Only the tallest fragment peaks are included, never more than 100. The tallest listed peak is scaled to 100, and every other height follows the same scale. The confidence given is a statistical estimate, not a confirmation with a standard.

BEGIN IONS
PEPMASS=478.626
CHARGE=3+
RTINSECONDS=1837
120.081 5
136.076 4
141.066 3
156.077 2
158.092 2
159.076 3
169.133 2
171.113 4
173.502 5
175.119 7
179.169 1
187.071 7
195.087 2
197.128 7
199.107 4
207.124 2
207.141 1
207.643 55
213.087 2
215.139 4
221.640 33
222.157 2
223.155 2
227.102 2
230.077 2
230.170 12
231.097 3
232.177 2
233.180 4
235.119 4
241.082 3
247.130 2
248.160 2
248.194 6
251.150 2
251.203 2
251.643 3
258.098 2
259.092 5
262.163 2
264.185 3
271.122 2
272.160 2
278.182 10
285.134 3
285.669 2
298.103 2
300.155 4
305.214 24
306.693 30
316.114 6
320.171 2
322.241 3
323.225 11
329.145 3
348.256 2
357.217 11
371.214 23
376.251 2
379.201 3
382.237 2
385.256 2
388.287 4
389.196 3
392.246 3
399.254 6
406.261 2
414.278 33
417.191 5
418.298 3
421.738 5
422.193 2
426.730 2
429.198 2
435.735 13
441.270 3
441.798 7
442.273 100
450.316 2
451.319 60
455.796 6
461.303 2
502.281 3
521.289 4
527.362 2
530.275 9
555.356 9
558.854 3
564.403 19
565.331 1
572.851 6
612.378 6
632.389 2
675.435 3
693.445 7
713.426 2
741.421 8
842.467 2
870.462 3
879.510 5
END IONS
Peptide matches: {"(tmtpro)-HLGEEIK(tmtpro)": "98%"}
Mods: a TMTpro tag on the N-terminus and a TMTpro tag on K7
Formula: C52[13C]14H110N12[15N]4O18
Theoretical neutral mass: 1432.8535 Da
Share of listed intensity explained: 60%
Cleavages seen: 6 of 6
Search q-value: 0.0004
Neutral mass: 1432.856 Da
Stretches of unproven order: none
Peak assignments: [(159.076, "int(GE-28)"), (171.113, "int(LG)"), (187.071, "int(GE)"), (221.640, "b1^2"), (231.097, "int(EE-28)"), (241.082, "int(EE-18)"), (259.092, "int(EE)"), (278.182, "b2^2"), (298.103, "int(GEE-18)"), (300.155, "int(LGE)"), (305.214, "intact tag"), (306.693, "b3^2"), (316.114, "int(GEE)"), (371.214, "b4^2"), (414.278, "a1"), (426.730, "b5-18^2"), (429.198, "int(LGEE)"), (435.735, "b5^2"), (442.273, "b1"), (451.319, "y1"), (527.362, "a2"), (555.356, "b2"), (564.403, "y2"), (612.378, "b3"), (675.435, "y3-18"), (693.445, "y3"), (713.426, "a4"), (741.421, "b4"), (842.467, "a5"), (870.462, "b5"), (879.510, "y5")]

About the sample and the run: Material from Rattus norvegicus was analysed. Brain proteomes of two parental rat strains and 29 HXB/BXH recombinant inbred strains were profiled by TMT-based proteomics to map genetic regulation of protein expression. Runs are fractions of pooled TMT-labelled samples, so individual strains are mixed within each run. The sample: material: whole brain. Digested with trypsin. The instrument was Orbitrap Fusion, and the fragmentation method was HCD.